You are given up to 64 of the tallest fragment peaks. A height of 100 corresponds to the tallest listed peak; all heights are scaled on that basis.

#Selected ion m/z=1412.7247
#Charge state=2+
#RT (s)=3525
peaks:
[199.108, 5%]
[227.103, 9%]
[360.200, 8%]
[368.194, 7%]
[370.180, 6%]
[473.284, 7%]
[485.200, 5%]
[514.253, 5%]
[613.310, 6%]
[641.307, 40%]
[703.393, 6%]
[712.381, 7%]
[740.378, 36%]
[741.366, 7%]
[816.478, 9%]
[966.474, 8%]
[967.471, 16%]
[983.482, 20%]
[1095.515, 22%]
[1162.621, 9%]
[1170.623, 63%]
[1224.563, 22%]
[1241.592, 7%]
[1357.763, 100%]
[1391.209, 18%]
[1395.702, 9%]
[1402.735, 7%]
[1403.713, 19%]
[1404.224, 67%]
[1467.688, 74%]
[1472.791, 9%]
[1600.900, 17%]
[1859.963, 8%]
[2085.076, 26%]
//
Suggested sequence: C(+39.99)LLDRVPEEEKDTNVQVLMVLGAGR, likely
Neutral mass: 2823.435 Da
Explained peaks: 1357.763 y13+, 1467.688 b12+, 1170.623 y21++, 641.307 b5+, 740.378 b6+, 2085.076 y19+, 1095.515 b9+, 1224.563 b10+, 1403.713 prec-H2O++, 1600.900 y15+, 1472.791 y14+, 227.103 internal PE, 816.478 y8+, 360.200 y4+, 966.474 b8+, 712.381 a6+, 473.284 y5+, 613.310 a5+, 370.180 b3+, 703.393 y7+, 199.108 internal PE-CO

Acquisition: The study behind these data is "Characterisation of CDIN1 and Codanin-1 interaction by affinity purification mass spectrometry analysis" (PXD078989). The analysed material came from Homo sapiens. Protein digestion was performed with trypsin. Fragmentation was carried out by HCD, with Q Exactive as the instrument.